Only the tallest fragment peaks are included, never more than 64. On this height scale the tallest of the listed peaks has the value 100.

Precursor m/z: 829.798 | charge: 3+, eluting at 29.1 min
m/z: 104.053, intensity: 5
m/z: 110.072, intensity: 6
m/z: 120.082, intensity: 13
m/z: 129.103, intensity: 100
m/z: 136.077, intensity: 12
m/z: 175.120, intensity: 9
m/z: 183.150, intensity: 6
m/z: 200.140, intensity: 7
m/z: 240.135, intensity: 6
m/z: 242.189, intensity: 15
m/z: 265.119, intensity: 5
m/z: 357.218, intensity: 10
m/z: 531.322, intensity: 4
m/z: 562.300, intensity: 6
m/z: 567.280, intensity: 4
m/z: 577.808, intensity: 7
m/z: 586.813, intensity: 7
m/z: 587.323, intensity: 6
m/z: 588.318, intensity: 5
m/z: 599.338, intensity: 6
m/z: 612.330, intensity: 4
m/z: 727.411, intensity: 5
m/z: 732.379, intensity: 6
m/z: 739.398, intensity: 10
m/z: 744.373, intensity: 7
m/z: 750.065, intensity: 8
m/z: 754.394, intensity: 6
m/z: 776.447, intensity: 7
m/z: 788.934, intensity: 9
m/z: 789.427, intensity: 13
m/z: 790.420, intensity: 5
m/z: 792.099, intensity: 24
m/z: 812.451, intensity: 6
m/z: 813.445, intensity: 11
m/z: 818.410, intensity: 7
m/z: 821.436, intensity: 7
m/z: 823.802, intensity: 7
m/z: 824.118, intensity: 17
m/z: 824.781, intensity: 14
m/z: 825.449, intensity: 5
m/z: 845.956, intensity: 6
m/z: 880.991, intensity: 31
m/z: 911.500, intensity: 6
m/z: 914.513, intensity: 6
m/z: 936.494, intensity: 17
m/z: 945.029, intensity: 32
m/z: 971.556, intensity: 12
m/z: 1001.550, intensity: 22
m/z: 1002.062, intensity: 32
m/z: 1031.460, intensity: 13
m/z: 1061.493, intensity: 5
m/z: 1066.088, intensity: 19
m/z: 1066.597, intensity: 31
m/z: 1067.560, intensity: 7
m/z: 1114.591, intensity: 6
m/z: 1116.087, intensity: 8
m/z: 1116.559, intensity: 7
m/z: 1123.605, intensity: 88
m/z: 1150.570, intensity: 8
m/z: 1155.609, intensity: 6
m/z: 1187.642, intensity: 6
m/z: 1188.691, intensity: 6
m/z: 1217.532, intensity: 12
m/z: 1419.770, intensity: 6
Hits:
  LKDELQALVRQEKFEEAAITR (almost certain)
Mods: none | Calculated monoisotopic mass: 2486.3493 Da | Explained intensity: 51% | Bond coverage: 13 of 20 | Protein match: UvrB/UvrC protein (DEACI_0690, A0A8S0WW49)
Peaks accounted for:
m/z: 104.053, intensity: 5, annotation: ?
m/z: 110.072, intensity: 6, annotation: ?
m/z: 120.082, intensity: 13, annotation: Imm-F
m/z: 129.103, intensity: 100, annotation: ?
m/z: 136.077, intensity: 12, annotation: ?
m/z: 175.120, intensity: 9, annotation: y1
m/z: 183.150, intensity: 6, annotation: ?
m/z: 200.140, intensity: 7, annotation: ?
m/z: 240.135, intensity: 6, annotation: ?
m/z: 242.189, intensity: 15, annotation: b2
m/z: 265.119, intensity: 5, annotation: ?
m/z: 357.218, intensity: 10, annotation: b3
m/z: 531.322, intensity: 4, annotation: y5
m/z: 562.300, intensity: 6, annotation: ?
m/z: 567.280, intensity: 4, annotation: ?
m/z: 577.808, intensity: 7, annotation: ?
m/z: 586.813, intensity: 7, annotation: ?
m/z: 587.323, intensity: 6, annotation: ?
m/z: 588.318, intensity: 5, annotation: y10-H2O 2+
m/z: 599.338, intensity: 6, annotation: b5
m/z: 612.330, intensity: 4, annotation: ?
m/z: 727.411, intensity: 5, annotation: b6
m/z: 732.379, intensity: 6, annotation: ?
m/z: 739.398, intensity: 10, annotation: y12 2+
m/z: 744.373, intensity: 7, annotation: ?
m/z: 750.065, intensity: 8, annotation: ?
m/z: 754.394, intensity: 6, annotation: ?
m/z: 776.447, intensity: 7, annotation: b13 2+
m/z: 788.934, intensity: 9, annotation: y13 2+
m/z: 789.427, intensity: 13, annotation: y7
m/z: 790.420, intensity: 5, annotation: ?
m/z: 792.099, intensity: 24, annotation: y20 3+
m/z: 812.451, intensity: 6, annotation: ?
m/z: 813.445, intensity: 11, annotation: ?
m/z: 818.410, intensity: 7, annotation: ?
m/z: 821.436, intensity: 7, annotation: ?
m/z: 823.802, intensity: 7, annotation: p-H2O 3+
m/z: 824.118, intensity: 17, annotation: p-NH3 3+
m/z: 824.781, intensity: 14, annotation: ?
m/z: 825.449, intensity: 5, annotation: ?
m/z: 845.956, intensity: 6, annotation: ?
m/z: 880.991, intensity: 31, annotation: y15 2+
m/z: 911.500, intensity: 6, annotation: ?
m/z: 914.513, intensity: 6, annotation: b15 2+
m/z: 936.494, intensity: 17, annotation: y8
m/z: 945.029, intensity: 32, annotation: y16 2+
m/z: 971.556, intensity: 12, annotation: ?
m/z: 1001.550, intensity: 22, annotation: y17 2+
m/z: 1002.062, intensity: 32, annotation: ?
m/z: 1031.460, intensity: 13, annotation: ?
m/z: 1061.493, intensity: 5, annotation: ?
m/z: 1066.088, intensity: 19, annotation: y18 2+
m/z: 1066.597, intensity: 31, annotation: y18 2+ isotope
m/z: 1067.560, intensity: 7, annotation: ?
m/z: 1114.591, intensity: 6, annotation: y19-H2O 2+
m/z: 1116.087, intensity: 8, annotation: ?
m/z: 1116.559, intensity: 7, annotation: ?
m/z: 1123.605, intensity: 88, annotation: y19 2+
m/z: 1150.570, intensity: 8, annotation: ?
m/z: 1155.609, intensity: 6, annotation: ?
m/z: 1187.642, intensity: 6, annotation: y20 2+
m/z: 1188.691, intensity: 6, annotation: ?
m/z: 1217.532, intensity: 12, annotation: ?
m/z: 1419.770, intensity: 6, annotation: ?

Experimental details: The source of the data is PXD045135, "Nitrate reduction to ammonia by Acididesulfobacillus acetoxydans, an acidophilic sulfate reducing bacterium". In terms of species, the sample is from Acididesulfobacillus acetoxydans. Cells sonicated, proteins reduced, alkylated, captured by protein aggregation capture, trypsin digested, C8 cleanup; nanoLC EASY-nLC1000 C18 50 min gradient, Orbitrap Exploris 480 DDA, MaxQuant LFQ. Recorded for this sample: strain: DSM 29876; material: cells; medium: anoxic basal medium with glycerol and yeast extract; time: mid-exponential phase; treatment: nitrate as electron acceptor (20 mM nitrate). The digest was prepared with trypsin. MS instrument: Orbitrap Exploris 480 | fragmentation: HCD.